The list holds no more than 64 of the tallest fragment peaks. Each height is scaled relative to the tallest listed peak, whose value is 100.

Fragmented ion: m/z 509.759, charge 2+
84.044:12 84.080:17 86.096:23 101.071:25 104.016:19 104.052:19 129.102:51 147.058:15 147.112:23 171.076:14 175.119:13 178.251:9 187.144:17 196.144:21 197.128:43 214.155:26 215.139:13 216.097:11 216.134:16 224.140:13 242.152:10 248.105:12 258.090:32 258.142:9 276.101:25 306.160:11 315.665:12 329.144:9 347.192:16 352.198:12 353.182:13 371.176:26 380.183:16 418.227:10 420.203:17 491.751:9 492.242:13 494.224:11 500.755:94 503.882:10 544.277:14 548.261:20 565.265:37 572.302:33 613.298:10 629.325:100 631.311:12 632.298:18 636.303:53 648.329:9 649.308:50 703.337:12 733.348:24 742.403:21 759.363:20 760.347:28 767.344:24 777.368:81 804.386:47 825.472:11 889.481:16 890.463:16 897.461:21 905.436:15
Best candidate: QIQTQNMR
How sure: firm
Modifications: none | Calculated mass: 1017.5026 Da | Neutral mass: 1017.503 Da
Peak identities:
175.119: y1
306.160: y2
420.203: y3
548.261: y4
649.308: y5
777.368: y6
242.152: b2
759.363: y6-H2O
760.347: y6-NH3
380.183: y6-H2O^2+
224.140: b2-H2O
352.198: b3-H2O
353.182: b3-NH3
101.071: a1
214.155: a2
500.755: precursor-H2O^2+
84.044: Imm-Q-NH3
86.096: Imm-L/I
104.052: Imm-M

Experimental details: Sample conditions: organism: Saccharomyces cerevisiae. The protease used was trypsin. Dissociation method: HCD.